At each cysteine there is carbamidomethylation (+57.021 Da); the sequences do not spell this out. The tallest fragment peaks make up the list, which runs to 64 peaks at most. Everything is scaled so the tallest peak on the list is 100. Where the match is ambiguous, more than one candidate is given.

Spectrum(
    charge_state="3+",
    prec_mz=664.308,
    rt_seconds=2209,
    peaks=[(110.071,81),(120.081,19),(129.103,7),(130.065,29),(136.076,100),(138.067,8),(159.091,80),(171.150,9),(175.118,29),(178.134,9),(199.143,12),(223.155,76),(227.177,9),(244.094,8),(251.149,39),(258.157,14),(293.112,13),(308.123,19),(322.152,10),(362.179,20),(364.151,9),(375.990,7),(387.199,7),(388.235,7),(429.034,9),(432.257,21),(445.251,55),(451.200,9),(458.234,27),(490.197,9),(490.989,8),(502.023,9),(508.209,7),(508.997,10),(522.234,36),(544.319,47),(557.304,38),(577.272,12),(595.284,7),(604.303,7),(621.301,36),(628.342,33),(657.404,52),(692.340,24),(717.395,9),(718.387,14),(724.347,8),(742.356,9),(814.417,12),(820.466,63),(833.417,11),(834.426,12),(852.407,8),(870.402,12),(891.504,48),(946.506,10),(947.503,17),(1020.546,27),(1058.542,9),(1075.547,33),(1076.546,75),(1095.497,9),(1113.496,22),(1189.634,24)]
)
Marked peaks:
175.118 y1
322.152 y2
451.200 y3
522.234 y4
621.301 y5
692.340 y6
595.284 b5
742.356 b6
870.402 b7
1113.496 b10
258.157 y2-CH4SO
387.199 y3-CH4SO
458.234 y4-CH4SO
557.304 y5-CH4SO
628.342 y6-CH4SO
814.417 y7-CH4SO
577.272 b5-H2O
724.347 b6-H2O
852.407 b7-H2O
1095.497 b10-H2O
244.094 internal AGD
110.071 immonium H
120.081 immonium F
159.091 immonium W
Possible peptides:
* ELTHNFQAGDWAVAEM[Oxidation]R, 99%
Molecular formula: C86H127N25O28S
Intensity explained: 36%
Order not fixed by the main ion series: E1-N5, A8-D10

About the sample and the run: Protease for the digest: trypsin. Note that the data were acquired on Q Exactive with HCD fragmentation.